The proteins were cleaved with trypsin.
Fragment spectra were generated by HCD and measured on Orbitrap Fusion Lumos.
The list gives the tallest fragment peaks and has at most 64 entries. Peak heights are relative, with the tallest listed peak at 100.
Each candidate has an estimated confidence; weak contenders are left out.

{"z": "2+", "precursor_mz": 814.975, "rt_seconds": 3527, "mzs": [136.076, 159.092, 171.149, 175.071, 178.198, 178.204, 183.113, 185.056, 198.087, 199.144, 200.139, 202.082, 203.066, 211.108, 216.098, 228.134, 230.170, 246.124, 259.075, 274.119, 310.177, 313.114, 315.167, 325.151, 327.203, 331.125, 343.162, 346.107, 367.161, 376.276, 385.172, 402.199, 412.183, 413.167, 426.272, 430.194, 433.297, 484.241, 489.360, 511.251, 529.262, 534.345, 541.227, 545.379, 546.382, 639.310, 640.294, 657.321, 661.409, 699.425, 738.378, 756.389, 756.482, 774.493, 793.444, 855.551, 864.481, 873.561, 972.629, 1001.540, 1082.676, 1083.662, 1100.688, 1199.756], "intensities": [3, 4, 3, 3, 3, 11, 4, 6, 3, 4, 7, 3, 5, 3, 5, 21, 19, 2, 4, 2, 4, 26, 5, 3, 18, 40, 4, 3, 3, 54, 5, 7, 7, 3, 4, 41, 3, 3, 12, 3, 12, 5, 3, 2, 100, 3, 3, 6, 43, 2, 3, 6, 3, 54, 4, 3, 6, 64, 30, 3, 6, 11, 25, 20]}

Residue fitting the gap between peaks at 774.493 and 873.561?
The difference is 99.068, which corresponds to valine (V), residue mass 99.068.

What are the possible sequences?
DSQVVQVVLDGLK[TMT6plex]
ID confidence: very strong

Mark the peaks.
171.149 → int. VV-CO
175.071 → a2
185.056 → b2-H2O
198.087 → int. SQ-H2O
199.144 → int. VV
200.139 → int. QV-CO
203.066 → b2
216.098 → int. SQ
228.134 → int. QV
230.170 → whole tag
313.114 → b3-H2O
315.167 → int. SQV
327.203 → int. QVV
331.125 → b3
376.276 → y1
402.199 → a4
412.183 → b4-H2O
413.167 → b4-NH3
426.272 → int. VVQV
430.194 → b4
489.360 → y2
511.251 → b5-H2O
529.262 → b5
546.382 → y3
639.310 → b6-H2O
640.294 → b6-NH3
657.321 → b6
661.409 → y4
738.378 → b7-H2O
756.389 → b7
756.482 → y5-H2O
774.493 → y5
855.551 → y6-H2O
873.561 → y6
972.629 → y7
1082.676 → y8-H2O
1083.662 → y8-NH3
1100.688 → y8
1199.756 → y9